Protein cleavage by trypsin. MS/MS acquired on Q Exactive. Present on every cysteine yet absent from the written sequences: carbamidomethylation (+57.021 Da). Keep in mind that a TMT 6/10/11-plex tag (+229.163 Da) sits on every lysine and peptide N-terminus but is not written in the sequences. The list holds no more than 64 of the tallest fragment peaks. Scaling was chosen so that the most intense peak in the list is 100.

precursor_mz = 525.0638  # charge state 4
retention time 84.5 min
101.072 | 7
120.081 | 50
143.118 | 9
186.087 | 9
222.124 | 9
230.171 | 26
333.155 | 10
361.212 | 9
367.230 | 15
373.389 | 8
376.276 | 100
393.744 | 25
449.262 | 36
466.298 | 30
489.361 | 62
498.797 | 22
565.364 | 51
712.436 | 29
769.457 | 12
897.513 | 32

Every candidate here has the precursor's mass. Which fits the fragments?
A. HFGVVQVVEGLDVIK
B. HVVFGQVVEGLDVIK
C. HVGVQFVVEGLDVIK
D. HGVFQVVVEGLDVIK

B
Ion matches (b and y): 7 for A, 10 for B, 7 for C and 6 for D.

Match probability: 99%
Identified fragments: y1 = 376.276, y2 = 489.361, b3 = 565.364, F immonium = 120.081, b6++ = 449.262, b6 = 897.513, b2 = 466.298, b4 = 712.436, tag ion = 230.171, b7++ = 498.797, b1 = 367.230, b5 = 769.457, int FGQ = 333.155, int GQ = 186.087, Q immonium = 101.072